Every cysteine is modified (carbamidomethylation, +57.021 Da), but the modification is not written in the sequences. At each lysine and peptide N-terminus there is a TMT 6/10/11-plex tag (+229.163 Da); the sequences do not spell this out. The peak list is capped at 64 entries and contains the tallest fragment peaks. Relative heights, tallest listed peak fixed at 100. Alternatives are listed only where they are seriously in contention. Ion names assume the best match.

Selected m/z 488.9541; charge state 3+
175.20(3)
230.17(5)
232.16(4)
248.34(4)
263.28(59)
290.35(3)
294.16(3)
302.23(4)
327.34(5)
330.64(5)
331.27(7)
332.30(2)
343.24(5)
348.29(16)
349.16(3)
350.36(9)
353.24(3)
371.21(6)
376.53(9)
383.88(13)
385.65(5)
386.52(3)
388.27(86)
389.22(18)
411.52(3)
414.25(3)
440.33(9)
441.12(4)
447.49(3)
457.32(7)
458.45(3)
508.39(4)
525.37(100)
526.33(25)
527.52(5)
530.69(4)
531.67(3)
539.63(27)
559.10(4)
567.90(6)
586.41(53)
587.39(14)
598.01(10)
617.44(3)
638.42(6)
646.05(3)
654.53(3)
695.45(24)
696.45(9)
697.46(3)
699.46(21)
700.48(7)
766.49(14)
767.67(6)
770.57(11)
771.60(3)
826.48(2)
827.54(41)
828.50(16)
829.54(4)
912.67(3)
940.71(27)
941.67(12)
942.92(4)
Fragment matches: 175.20 = y1, 232.16 = y2, 331.27 = y3, 388.27 = y4, 525.37 = y5, 263.28 = y5^2+, 638.42 = y6, 695.45 = y7, 348.29 = y7^2+, 766.49 = y8, 383.88 = y8^2+, 343.24 = b1, 457.32 = b2, 586.41 = b3, 699.46 = b4, 350.36 = b4^2+, 770.57 = b5, 827.54 = b6, 940.71 = b7, 539.63 = b8^2+, 567.90 = b9^2+, 617.44 = b10^2+, 646.05 = b11^2+, 371.21 = y4-NH3, 440.33 = y9^2+ or b2-NH3, 389.22 = y4 M+1, 526.33 = y5 M+1, 587.39 = b3 M+1, 696.45 = y7 M+1, 700.48 = b4 M+1, 767.67 = y8 M+1, 771.60 = b5 M+1, 828.50 = b6 M+1, 941.67 = b7 M+1
Peptide call: LNELAGIHGVGR
Estimated confidence: secure
Other contenders: -
Elemental formula: C61[13C]4H110N19[15N]O18 | Monoisotopic mass: 1463.8412 Da | Precursor error: -0.5 ppm | Cleavages seen: 11 of 11 | Protein: argininosuccinate synthase (PECAL_5P06610, A0A8J2X5I8) | Taxon: Pelagomonas calceolata | Neutral mass: 1463.840 Da

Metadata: Organism(s): Pelagomonas calceolata. Cell pellets lysed, proteins reduced, alkylated, trypsin digested, C18 desalted, TMT10plex labelled with pooled reference channels, five sets fractionated by high-pH C18 and analysed on an LTQ Orbitrap Velos. Sample conditions: strain: CCMP1756; material: cells; medium: Aquil synthetic seawater; mixed conditions: iron replete, deplete and resupply at high and low light, day and night, plus pooled reference; fraction: 4. Digestion protease: trypsin. Spectra were recorded on LTQ Orbitrap Velos using CID fragmentation. The fragment scans are low resolution (about ±0.5 m/z).